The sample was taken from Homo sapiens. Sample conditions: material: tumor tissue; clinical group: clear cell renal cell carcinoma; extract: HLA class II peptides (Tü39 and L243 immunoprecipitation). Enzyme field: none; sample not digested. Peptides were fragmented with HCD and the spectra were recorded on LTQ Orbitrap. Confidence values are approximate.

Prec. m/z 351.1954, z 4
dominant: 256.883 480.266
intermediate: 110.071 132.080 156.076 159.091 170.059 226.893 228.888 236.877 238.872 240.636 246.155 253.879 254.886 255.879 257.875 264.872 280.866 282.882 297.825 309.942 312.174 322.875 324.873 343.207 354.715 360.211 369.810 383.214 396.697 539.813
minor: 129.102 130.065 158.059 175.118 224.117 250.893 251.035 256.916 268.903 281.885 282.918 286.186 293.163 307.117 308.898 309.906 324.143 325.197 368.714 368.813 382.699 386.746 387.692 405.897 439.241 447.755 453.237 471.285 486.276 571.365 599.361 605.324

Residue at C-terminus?
Histidine, H.

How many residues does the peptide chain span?
12 residues.

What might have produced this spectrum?
WHKRGGSLPARH [secure]

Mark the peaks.
480.266 y4, 159.091 imm W, 383.214 y3, 240.636 y4 2+, 110.071 imm H, 156.076 y1, 360.211 y10 3+, 396.697 b7-NH3 2+, 312.174 y2, 539.813 y10 2+, 325.197 internal PAR, 405.897 y11 3+, 324.143 b2, 453.237 b8-NH3 2+